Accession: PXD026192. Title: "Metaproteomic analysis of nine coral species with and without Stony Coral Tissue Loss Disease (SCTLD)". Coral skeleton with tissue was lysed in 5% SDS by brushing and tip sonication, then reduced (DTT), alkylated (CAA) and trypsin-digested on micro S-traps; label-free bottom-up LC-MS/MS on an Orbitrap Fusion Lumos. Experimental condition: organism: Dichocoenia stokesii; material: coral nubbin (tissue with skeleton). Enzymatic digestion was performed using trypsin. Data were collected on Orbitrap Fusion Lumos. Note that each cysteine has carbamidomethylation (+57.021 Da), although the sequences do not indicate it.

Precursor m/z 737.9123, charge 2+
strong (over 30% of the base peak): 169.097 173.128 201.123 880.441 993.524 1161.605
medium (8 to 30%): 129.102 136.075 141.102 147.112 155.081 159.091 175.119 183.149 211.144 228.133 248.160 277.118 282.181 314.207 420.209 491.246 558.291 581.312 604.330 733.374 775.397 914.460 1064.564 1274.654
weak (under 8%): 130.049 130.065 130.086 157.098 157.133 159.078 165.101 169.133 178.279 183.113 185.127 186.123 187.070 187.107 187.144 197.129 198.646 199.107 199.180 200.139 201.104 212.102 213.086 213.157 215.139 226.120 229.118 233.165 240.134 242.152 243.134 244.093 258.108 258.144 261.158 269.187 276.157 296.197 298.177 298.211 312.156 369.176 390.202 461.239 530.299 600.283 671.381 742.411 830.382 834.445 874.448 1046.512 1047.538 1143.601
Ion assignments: y1-H2O 129.102, y1-NH3 130.086, internal-PA-CO 141.102, y1 147.112, internal-AI-CO 157.133, internal-PA 169.097, a2 173.128, b2-H2O 183.113, internal-LP-CO 183.149, internal-AI 185.127, b2 201.123, internal-LP 211.144, internal-EL-CO 215.139, internal-IF-CO 233.165, internal-EL 243.134, internal-AGD 244.093, y2 248.160, internal-IF 261.158, internal-FE 277.118, internal-LPA 282.181, b3-H2O 296.197, b3 314.207, internal-IFE 390.202, y4 420.209, internal-AIFE 461.239, y5 491.246, internal-PAIFE 558.291, y11^2+ 581.312, y6 604.330, y7 733.374, y8 880.441, y9 993.524, y10-NH3 1047.538, y10 1064.564, y11-H2O 1143.601, y11 1161.605
Candidate: SLLPAIFELAGDTK (secure)
Modifications: none
Chemical formula: C68H111N15O21
Theoretical neutral mass: 1473.8079 Da
Precursor mass error: +1.5 ppm
Intensity explained: 70%
Cleavages seen: 11 of 13
Measured neutral mass: 1473.810 Da
Cleavage: one end was not made by the enzyme
Order not fixed by the main ion series: S1-L2, G11-D12